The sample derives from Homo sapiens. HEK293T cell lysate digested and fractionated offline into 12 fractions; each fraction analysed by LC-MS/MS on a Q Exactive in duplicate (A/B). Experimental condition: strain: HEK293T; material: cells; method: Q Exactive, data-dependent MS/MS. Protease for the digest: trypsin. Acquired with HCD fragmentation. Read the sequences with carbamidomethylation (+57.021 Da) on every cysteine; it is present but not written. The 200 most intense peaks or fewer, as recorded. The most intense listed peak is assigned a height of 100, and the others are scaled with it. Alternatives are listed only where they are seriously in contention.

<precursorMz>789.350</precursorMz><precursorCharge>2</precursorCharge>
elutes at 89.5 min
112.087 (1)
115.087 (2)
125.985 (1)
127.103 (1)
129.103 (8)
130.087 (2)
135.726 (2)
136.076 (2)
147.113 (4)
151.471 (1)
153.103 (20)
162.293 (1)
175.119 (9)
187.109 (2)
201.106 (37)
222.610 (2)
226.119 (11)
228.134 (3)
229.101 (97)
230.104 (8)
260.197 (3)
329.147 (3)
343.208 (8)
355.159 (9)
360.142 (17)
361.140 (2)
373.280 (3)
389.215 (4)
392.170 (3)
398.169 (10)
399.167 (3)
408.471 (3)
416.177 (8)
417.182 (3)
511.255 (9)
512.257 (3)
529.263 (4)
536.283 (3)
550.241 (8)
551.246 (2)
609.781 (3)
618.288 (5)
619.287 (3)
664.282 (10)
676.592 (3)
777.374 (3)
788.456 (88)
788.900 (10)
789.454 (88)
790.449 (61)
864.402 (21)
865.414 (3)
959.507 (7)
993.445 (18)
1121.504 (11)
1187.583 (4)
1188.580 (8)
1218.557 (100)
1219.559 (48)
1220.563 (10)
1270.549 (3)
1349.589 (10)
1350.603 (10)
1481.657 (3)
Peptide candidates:
1. PMMPQESLNGTGCR | confident, 99%
Mods: only the fixed ones | Chemical formula: C62H104N20O22S3 | Theoretical neutral mass: 1576.6796 Da | Explained intensity: 53% | Protein match: Protein PRRC2B (PRRC2B, Q5JSZ5) | Protein positions: 707-720 | Species: Homo sapiens | Residues the ladder does not order: P1-M2, G10-T11, G12-C13
Ion assignments: R-NH3 immonium 112.087 | y1 175.119 | a2 201.106 | internal PQ 226.119 | internal LN 228.134 | b2 229.101 | b2 M+1 230.104 | internal PQE 355.159 | b3 360.142 | y3 392.170 | y5 550.241 | y5 M+1 551.246 | y11++ 609.781 | y6 664.282 | y7 777.374 | y8 864.402 | y9 993.445 | y10 1121.504 | y11 1218.557 | y11 M+1 1219.559 | y11 M+2 1220.563 | y12 1349.589 | y12 M+1 1350.603